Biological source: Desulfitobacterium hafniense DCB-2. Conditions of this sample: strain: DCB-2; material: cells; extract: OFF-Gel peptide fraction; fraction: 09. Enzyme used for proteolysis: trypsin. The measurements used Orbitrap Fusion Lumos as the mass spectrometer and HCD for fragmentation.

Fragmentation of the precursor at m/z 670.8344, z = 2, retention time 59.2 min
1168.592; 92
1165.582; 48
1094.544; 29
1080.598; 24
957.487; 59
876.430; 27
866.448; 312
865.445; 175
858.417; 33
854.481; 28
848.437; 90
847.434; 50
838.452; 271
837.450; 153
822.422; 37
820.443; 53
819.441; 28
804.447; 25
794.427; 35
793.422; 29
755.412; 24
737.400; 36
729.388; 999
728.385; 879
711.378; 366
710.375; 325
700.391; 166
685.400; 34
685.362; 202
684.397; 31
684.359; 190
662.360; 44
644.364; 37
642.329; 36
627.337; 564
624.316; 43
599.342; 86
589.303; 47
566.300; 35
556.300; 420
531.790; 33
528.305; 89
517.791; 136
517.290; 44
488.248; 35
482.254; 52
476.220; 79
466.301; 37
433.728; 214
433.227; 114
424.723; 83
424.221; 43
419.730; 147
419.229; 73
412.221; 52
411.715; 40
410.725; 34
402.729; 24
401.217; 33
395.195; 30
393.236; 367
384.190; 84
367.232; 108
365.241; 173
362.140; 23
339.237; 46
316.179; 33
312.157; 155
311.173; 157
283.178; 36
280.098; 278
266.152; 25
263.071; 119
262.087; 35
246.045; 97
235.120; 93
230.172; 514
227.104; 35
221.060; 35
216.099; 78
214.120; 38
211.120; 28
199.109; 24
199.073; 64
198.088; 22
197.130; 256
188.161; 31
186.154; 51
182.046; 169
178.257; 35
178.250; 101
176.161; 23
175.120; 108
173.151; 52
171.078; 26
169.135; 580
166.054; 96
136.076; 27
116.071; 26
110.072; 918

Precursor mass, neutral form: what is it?
The expression (m/z − 1.00728) × 2 evaluates to 1339.654 Da.

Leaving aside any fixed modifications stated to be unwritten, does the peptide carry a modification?
Modified: yes (a TMT 6/10/11-plex tag on the N-terminus and oxidation on M9).

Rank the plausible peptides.
[TMT6plex]-YYATHPVNM[Oxidation], probability 99%

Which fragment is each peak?
166.054 → y1
280.098 → y2
476.220 → y4
393.236 → b1
556.300 → b2
627.337 → b3
728.385 → b4
865.445 → b5
433.227 → b5++
216.099 → y2-CH4SO
262.087 → y2-H2O
263.071 → y2-NH3
362.140 → y3-NH3
412.221 → y4-CH4SO
710.375 → b4-H2O
847.434 → b5-H2O
424.221 → b5-H2O++
365.241 → a1
528.305 → a2
599.342 → a3
700.391 → a4
837.450 → a5
311.173 → int PVN
110.072 → imm H
136.076 → imm Y
230.172 → cleaved tag